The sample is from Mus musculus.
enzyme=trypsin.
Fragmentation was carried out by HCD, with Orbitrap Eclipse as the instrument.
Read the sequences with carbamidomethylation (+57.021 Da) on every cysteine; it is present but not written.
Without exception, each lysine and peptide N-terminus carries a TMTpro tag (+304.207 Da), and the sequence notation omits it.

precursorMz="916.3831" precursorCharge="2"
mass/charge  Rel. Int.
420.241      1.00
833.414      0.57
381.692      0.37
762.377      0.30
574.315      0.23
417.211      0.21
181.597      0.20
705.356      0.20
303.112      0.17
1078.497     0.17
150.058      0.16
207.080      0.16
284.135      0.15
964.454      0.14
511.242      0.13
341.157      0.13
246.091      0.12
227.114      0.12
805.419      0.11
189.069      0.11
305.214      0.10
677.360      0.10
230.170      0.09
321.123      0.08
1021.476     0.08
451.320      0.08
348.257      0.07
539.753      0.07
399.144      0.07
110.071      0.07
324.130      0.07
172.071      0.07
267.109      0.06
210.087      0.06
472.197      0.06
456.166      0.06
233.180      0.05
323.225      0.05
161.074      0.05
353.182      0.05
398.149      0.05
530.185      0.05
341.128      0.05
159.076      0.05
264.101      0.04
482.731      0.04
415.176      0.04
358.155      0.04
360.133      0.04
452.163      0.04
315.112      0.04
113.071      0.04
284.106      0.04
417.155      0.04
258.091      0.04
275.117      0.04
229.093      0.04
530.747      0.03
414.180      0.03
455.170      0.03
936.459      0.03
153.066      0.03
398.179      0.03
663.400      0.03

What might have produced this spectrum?
* DPGMGAMGGMGGGMGGGM	99%

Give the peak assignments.
y1 = 150.058, GGG internal = 172.071, y2-H2O = 189.069, y2 = 207.080, y3-H2O = 246.091, y3 = 264.101, y4-H2O = 303.112, whole tag = 305.214, y4 = 321.123, PGMGA internal = 414.180, b1 = 420.241, y5 = 452.163, b3 = 574.315, a4 = 677.360, b4 = 705.356, b5 = 762.377, a6 = 805.419, b6 = 833.414, a7 = 936.459, b7 = 964.454, b8 = 1021.476, b9 = 1078.497

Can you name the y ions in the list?
y1, y2, y3, y4 and y5.

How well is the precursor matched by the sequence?
Compared with the calculated m/z (916.3831), the error amounts to 0.0 ppm.

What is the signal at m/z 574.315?
The ion b3 gives the peak at m/z 574.315; it corresponds to the first 3 residues (DPG), charge 1+.